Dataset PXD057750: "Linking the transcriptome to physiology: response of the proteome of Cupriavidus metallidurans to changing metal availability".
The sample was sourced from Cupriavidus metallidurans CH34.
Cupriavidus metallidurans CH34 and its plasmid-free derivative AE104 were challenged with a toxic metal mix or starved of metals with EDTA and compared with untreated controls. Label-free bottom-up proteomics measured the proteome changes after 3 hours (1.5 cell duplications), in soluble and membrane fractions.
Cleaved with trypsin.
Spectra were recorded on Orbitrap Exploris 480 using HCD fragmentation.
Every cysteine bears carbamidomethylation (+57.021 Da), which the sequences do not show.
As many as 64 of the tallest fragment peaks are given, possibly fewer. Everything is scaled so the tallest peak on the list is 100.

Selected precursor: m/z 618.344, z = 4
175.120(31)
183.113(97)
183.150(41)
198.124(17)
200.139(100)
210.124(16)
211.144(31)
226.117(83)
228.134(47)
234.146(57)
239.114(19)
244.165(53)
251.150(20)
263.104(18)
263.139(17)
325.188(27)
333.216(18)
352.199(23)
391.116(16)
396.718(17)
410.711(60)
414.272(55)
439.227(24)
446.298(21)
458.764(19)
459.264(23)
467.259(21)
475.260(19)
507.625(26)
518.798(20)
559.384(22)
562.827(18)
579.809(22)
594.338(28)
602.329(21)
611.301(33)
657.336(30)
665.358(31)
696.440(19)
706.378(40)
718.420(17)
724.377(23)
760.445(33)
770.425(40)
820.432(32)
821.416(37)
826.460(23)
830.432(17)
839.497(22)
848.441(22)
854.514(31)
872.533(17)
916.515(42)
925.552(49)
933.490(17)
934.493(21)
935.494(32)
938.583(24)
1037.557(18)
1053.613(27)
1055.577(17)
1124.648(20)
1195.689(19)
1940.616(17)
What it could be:
1) QVLCVTHLPQVAAQAGTHLLVSK [near certain, 99%]
Chemical formula: C109H184N32O31S
Monoisotopic mass: 2469.3526 Da
Bonds covered: 12 of 22
From protein: DNA repair protein RecN (recN, Q1LPP2)
Protein's organism: Cupriavidus metallidurans
Precursor neutral mass: 2469.347 Da
Stretches of unproven order: Q1-V2, L3-L8, P9-V11, G16-T17, S22-K23
Explained peaks:
175.120(31) n/a
183.113(97) n/a
183.150(41) n/a
198.124(17) n/a
200.139(100) a2
210.124(16) b2-18
211.144(31) n/a
226.117(83) n/a
228.134(47) b2
234.146(57) y2
239.114(19) n/a
244.165(53) n/a
251.150(20) n/a
263.104(18) n/a
263.139(17) n/a
325.188(27) internal-PQV
333.216(18) y3
352.199(23) internal-THL
391.116(16) n/a
396.718(17) n/a
410.711(60) b7-18^2+
414.272(55) n/a
439.227(24) n/a
446.298(21) y4
458.764(19) n/a
459.264(23) n/a
467.259(21) b8-18^2+
475.260(19) n/a
507.625(26) n/a
518.798(20) y10-17^2+
559.384(22) y5
562.827(18) y11^2+
579.809(22) b10-18^2+
594.338(28) n/a
602.329(21) n/a
611.301(33) n/a
657.336(30) n/a
665.358(31) b12-17^2+
696.440(19) y6
706.378(40) n/a
718.420(17) n/a
724.377(23) n/a
760.445(33) y15^2+
770.425(40) n/a
820.432(32) n/a
821.416(37) n/a
826.460(23) n/a
830.432(17) n/a
839.497(22) n/a
848.441(22) n/a
854.514(31) y8
872.533(17) n/a
916.515(42) n/a
925.552(49) y9
933.490(17) b8-18
934.493(21) b8-17
935.494(32) n/a
938.583(24) n/a
1037.557(18) n/a
1053.613(27) y10
1055.577(17) n/a
1124.648(20) y11
1195.689(19) y12
1940.616(17) n/a